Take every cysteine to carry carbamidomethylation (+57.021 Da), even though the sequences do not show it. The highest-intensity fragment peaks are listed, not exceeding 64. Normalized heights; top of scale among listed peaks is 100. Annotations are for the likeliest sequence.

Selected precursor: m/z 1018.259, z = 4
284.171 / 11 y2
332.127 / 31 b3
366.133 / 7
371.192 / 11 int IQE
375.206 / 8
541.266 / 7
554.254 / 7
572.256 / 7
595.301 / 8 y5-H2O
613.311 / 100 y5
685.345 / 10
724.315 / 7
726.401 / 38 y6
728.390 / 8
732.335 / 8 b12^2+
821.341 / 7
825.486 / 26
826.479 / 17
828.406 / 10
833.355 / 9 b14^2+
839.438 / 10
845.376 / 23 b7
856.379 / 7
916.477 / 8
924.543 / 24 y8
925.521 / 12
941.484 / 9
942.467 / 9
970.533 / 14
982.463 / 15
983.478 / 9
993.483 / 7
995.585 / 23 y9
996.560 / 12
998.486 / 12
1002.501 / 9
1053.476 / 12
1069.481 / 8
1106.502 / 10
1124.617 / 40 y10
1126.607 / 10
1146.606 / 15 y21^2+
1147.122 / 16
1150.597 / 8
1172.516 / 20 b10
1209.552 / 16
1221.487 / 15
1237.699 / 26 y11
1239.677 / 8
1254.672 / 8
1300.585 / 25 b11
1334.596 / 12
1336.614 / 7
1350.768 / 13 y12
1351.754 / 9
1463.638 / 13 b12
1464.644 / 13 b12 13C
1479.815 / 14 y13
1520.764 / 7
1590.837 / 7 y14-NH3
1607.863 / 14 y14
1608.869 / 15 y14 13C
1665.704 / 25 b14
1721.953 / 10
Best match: AMEIDERPTEQYSDIGGLDTQIQELIEAVVLPMTHK
How sure: fairly high, 90%
Backbone bonds with an ion: 17 of 35
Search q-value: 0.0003
Organism: Trichuris suis
Neutral mass: 4069.007 Da
Residues the ladder does not order: A1-E3, I4-R7, P8-E10, S13-D14, G16-I22, P32-T34, H35-K36

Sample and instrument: This one is from Trichuris suis. SDS-PAGE band excised, reduced, alkylated, in-gel trypsin digestion; nano-LC on Acclaim PepMap C18 (25 cm) with acetonitrile/formic acid gradient; Q Exactive HF Orbitrap, positive mode, top-10 HCD data-dependent acquisition. Proteins were cut into peptides with trypsin.